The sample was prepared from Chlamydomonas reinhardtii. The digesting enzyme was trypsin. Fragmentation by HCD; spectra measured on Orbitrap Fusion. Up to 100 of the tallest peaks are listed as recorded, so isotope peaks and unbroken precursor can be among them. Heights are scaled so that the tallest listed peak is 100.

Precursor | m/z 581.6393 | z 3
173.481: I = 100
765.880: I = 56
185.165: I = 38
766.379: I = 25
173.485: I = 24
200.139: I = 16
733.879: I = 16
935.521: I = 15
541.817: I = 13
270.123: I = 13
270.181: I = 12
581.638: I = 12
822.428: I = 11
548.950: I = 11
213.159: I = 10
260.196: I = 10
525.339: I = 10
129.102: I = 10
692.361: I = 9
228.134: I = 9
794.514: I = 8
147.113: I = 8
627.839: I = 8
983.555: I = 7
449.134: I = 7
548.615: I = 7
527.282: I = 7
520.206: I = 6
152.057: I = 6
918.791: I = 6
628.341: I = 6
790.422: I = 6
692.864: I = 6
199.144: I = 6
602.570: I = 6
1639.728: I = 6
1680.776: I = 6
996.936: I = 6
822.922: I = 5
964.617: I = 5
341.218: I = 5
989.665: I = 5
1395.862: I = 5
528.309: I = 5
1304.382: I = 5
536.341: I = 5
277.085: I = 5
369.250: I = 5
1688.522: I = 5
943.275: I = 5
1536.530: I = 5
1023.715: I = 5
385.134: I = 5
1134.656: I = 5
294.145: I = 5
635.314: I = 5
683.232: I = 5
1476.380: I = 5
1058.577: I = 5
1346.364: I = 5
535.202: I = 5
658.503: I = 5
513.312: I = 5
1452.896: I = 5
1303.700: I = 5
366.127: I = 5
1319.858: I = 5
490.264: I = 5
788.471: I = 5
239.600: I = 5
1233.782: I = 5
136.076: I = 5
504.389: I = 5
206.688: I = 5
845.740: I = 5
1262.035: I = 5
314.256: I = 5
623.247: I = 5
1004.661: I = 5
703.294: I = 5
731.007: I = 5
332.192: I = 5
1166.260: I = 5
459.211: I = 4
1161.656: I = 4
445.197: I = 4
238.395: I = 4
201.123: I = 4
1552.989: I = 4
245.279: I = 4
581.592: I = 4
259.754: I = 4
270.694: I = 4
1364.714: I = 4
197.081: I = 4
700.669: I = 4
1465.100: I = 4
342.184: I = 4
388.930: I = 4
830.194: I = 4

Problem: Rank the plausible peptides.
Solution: VIM[Oxidation]EGDVGDKFYIIK 0.99

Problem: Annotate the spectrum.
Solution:
765.880 → y13++
185.165 → a2
766.379 → y13++ M+1
733.879 → y13-CH4SO++
541.817 → y9++
581.638 → precursor+++
822.428 → y14++
548.950 → y14+++ M+1
213.159 → b2
260.196 → y2
129.102 → y1-H2O
692.361 → y12++
147.113 → y1
627.839 → y11++
983.555 → y8
449.134 → internal M[Oxidation]EGD
548.615 → y14+++
628.341 → y11++ M+1
790.422 → y14-CH4SO++
692.864 → y12++ M+1
536.341 → y4
136.076 → imm Y
342.184 → b3-H2O